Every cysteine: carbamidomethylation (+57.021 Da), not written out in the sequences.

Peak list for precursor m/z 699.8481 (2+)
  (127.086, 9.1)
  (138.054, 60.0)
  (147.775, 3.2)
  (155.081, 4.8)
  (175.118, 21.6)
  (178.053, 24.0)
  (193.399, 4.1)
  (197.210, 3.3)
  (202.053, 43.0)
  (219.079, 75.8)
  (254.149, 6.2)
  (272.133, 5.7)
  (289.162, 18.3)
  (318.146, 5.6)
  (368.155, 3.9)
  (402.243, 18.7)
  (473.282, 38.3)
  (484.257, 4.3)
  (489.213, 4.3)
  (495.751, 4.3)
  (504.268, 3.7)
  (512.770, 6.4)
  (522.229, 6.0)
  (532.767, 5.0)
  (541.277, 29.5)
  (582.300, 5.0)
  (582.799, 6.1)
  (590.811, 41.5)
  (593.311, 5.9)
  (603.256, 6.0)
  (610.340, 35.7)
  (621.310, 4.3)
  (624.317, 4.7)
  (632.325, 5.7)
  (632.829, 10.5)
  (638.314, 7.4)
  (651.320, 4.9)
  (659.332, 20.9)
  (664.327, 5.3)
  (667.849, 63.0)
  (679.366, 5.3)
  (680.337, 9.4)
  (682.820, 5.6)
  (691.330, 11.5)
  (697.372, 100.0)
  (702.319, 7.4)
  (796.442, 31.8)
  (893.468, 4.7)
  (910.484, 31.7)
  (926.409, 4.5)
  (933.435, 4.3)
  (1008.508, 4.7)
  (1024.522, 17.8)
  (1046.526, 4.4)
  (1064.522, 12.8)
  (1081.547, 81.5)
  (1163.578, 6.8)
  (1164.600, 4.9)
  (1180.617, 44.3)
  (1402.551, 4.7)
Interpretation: AM(ox)VGNNVSHALNR
Assignment confidence: confident, 99%
Could also be: none found
Mass error: -1.2 ppm; Share of listed intensity explained: 75%; Neutral mass: 1397.682 Da; Residues whose order the peaks leave open: none
Ion assignments: y1 at 175.12; y2 at 289.16; y3 at 402.24; y4 at 473.28; y5 at 610.34; y6 at 697.37; y7 at 796.44; y8 at 910.48; y9 at 1024.52; y9²⁺ at 512.77; y10 at 1081.55; y10²⁺ at 541.28; y11 at 1180.62; y11²⁺ at 590.81; y12²⁺ at 664.33; b2 at 219.08; b3 at 318.15; b5 at 489.21; b6 at 603.26; b7 at 702.32; b9 at 926.41; y2-NH3 at 272.13; y5-NH3 at 593.31; y6-H2O at 679.37; y6-NH3 at 680.34; y10-NH3 at 1064.52; y10-NH3²⁺ at 532.77; y11-NH3 at 1163.58; y11-NH3²⁺ at 582.30; y12-CH4SO²⁺ at 632.33; b2-CH4SO at 155.08; b3-CH4SO at 254.15; p-CH4SO²⁺ at 667.85; p-NH3²⁺ at 691.33; y11-NH3²⁺+i at 582.80

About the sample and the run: Sample conditions: organism: bacterioplankton community (unclassified bacteria); material: seawater, 0.2-3 µm filter fraction (free-living bacteria); setting: coastal North Sea, 1 m depth, spring phytoplankton bloom; time: sampling day 7; time of day: 9 pm (late); fraction: gel slice 19. enzyme=trypsin. Instrument used: Q Exactive. Fragmentation used: HCD.